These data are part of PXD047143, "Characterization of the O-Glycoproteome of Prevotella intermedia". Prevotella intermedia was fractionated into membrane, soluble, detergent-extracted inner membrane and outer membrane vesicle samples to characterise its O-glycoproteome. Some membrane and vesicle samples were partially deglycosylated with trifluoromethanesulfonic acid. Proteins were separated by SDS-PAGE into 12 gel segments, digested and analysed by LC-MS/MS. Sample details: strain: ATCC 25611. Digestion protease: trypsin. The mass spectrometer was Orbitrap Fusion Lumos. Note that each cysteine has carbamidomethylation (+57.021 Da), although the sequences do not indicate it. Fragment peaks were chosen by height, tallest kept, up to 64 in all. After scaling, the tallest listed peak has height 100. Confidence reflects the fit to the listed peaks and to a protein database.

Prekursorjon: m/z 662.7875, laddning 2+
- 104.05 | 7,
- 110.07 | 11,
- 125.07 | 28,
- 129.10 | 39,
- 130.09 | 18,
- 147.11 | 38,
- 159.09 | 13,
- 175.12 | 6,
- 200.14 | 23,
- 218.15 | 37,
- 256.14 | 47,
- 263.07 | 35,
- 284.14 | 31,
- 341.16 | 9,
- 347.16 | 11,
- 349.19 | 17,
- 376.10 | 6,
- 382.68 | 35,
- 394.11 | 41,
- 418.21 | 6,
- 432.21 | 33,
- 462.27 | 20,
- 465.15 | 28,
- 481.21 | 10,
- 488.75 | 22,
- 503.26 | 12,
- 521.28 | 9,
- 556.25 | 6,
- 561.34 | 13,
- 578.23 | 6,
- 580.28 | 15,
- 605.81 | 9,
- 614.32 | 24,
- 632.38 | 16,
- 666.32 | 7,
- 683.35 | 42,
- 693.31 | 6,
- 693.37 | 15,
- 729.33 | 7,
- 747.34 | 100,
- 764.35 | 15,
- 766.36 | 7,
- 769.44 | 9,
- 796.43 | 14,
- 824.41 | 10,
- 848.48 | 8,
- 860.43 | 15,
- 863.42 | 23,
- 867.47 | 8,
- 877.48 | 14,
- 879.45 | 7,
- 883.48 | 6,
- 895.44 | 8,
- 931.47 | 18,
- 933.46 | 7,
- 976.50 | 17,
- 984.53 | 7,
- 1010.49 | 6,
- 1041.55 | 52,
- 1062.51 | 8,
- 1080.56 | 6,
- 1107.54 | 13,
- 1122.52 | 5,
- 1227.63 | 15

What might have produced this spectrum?
M[Oxidation]DMALPM[Oxidation]GQGNK - near certain, 99%

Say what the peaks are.
104.05 → Imm-M
129.10 → y1-H2O
130.09 → y1-NH3
147.11 → y1
263.07 → b2
376.10 → b3-H2O
394.11 → b3
465.15 → b4
503.26 → y5
578.23 → b5
683.35 → y7-CH4SO
747.34 → y7
796.43 → y8-CH4SO
860.43 → y8
867.47 → y9-CH4SO
931.47 → y9
1062.51 → y10

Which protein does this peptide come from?
DUF4412 domain-containing protein (CTI16_10410, A0A2G8I1T1), residues 41 to 52; it is shared, with other genes numbering 12.